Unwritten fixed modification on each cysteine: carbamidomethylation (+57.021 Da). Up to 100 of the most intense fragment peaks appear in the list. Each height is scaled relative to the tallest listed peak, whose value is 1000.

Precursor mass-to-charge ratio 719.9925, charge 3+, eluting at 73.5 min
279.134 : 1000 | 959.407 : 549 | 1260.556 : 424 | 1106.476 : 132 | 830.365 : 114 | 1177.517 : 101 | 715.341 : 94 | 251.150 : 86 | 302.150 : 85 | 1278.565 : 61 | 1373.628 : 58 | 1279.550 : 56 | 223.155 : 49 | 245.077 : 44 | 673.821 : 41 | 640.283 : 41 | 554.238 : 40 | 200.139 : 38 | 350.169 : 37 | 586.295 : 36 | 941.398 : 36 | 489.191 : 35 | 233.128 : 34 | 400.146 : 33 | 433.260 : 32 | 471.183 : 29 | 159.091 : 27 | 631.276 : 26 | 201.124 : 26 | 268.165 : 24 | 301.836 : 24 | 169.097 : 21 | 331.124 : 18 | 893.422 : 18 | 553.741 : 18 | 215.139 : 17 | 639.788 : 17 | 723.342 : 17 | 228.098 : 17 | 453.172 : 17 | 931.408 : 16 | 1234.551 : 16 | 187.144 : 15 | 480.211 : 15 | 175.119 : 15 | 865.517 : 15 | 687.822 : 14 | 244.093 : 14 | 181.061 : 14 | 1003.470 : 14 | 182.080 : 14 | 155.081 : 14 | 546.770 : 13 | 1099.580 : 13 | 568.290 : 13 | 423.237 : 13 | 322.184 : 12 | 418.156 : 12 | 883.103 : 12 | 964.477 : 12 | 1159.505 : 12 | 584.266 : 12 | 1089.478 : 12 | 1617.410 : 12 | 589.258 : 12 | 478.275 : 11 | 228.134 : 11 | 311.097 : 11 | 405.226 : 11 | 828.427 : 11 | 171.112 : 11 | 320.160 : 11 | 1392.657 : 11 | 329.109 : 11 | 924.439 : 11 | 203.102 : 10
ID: HIATYEDEFATLAGDSSAPY
Confidence: very high
Chemical formula: C96H136N22O35
Precursor error: +0.8 ppm
Species: Sordaria macrospora
Specificity: one end was not made by the enzyme
Order taken from the database: H1-I2, L12-S17
Explained peaks:
y(2)+ 279.134
b(8)+ 959.407
b(11)-H2O+ 1260.556
b(9)+ 1106.476
b(7)+ 830.365
b(10)+ 1177.517
b(6)+ 715.341
b(2)+ 251.150
internal FAT-H2O 302.150
b(11)+ 1278.565
b(12)-H2O+ 1373.628
a(2)+ 223.155
internal ED 245.077
y(3)+ 350.169
b(5)+ 586.295
b(8)-H2O+ 941.398
internal AP 169.097
internal AGDS 331.124
b(9)++ 553.741
internal TL 215.139
b(11)++ 639.788
b(18)-H2O++ 931.408
internal TL-CO 187.144
b(8)++ 480.211
internal AGD 244.093
y(1)+ 182.080
b(5)-H2O+ 568.290
b(4)+ 423.237
b(3)+ 322.184
b(10)-H2O+ 1159.505
b(10)++ 589.258
b(4)-H2O+ 405.226
internal FAT 320.160

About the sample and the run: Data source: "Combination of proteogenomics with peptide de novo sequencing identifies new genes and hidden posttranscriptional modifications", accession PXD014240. The sample was obtained from Sordaria macrospora. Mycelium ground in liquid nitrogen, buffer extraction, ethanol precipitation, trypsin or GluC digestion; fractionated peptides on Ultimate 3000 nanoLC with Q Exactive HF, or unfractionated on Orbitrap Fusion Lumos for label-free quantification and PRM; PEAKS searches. Conditions of this sample: strain: R19027 (wild type); genotype: wild type; genome: PRJNA391581; material: mycelium; time: 7 days; medium: BMM liquid medium; method: trypsin digestion, pH 8. Digest: trypsin.